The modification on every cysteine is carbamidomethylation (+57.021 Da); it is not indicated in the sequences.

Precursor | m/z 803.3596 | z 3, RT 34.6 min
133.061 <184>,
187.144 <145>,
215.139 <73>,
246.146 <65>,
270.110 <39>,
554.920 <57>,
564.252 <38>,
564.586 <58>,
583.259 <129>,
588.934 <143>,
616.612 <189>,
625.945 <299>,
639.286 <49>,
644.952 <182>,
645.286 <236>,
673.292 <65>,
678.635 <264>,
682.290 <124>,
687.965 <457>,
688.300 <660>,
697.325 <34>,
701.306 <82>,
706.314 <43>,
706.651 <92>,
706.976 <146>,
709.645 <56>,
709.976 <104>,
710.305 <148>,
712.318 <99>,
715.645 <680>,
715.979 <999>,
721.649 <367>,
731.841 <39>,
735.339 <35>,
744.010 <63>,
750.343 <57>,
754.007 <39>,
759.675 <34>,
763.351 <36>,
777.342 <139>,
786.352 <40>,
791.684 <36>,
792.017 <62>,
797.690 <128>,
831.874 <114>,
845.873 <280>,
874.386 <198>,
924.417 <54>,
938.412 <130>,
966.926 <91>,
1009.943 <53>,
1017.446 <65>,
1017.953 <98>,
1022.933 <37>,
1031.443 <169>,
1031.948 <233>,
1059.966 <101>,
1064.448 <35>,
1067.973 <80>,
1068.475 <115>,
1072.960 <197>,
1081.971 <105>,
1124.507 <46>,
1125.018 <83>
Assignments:
| m/z | ion |
|---|---|
| 133.06 | y1 |
| 246.15 | y2 |
| 697.33 | b11++ |
| 701.31 | y7-NH3 |
| 777.34 | b12++ |
| 797.69 | parent-NH3+++ |
| 845.87 | b13++ |
| 874.39 | b14++ |
| 938.41 | b15++ |
| 966.93 | b16++ |
| 1022.93 | b17-NH3++ |
| 1031.44 | b17++ |
| 1031.95 | b17++ M+1 |
| 1072.96 | b18-H2O++ |
| 1081.97 | b18++ |
Likeliest peptide: MTRQFQSRCPTCHGQGETIN 90%
Modifications: only the fixed ones; Chemical formula: C96H154N34O33S3; Precursor error: -0.4 ppm; Specificity: one end was not made by the enzyme; Order not shown by the fragments: M1-T11

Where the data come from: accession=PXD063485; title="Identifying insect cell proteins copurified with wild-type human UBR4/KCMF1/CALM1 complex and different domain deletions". This one is from Trichoplusia ni. Recorded for this sample: strain: High Five cells; material: purified recombinant human UBR4/KCMF1/CALM1 complex with copurified insect proteins; extract: HisTrap affinity and size-exclusion purification. The protein sample was treated with Asp-N for digestion. Spectra from Orbitrap Exploris 480, fragmentation method HCD.